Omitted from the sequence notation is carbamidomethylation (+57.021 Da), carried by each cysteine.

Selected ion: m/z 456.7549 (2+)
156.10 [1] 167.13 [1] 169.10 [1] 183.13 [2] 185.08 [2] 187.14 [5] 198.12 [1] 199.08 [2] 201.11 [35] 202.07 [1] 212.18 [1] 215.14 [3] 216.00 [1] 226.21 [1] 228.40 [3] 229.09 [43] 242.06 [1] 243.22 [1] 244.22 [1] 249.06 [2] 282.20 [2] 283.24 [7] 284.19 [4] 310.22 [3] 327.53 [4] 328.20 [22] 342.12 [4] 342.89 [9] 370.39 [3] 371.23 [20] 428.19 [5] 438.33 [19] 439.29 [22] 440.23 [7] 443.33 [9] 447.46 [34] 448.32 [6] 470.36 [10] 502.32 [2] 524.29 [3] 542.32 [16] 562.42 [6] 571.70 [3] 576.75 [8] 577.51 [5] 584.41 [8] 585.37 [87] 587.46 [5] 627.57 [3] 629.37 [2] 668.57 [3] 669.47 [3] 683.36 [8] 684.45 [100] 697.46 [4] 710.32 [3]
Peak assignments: 185.08 (y1); 371.23 (y3); 470.36 (y4); 585.37 (y5); 684.45 (y6); 342.89 (y6^2); 229.09 (b2); 328.20 (b3); 443.33 (b4); 542.32 (b5); 629.37 (b6); 310.22 (b3-18); 524.29 (b5-18); 710.32 (b7-18); 201.11 (a2); 447.46 (precursor-18^2)
Proposed sequence: DLVDVSVR[+10.0083]
Confidence: almost certain
Modified residues: a heavy SILAC label on R8
Formula: C32[13C]6H67N7[15N]4O14
Theoretical neutral mass: 911.4952 Da
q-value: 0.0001
From protein: ATP-dependent protease ATPase subunit HslU (hslU, A6QGF4)
Location: 106-113
Residues whose order the peaks leave open: D1-L2

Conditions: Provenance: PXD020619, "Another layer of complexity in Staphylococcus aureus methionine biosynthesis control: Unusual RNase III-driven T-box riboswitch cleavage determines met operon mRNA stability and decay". The sample was prepared from Staphylococcus aureus subsp. aureus str. Newman. Sample conditions: strain: Newman; material: cells; medium: chemically defined medium without methionine; treatment: methionine addition after methionine deprivation; dose: 10 mM methionine. The proteins had been digested by trypsin. Fragment tolerance: 0.5 m/z.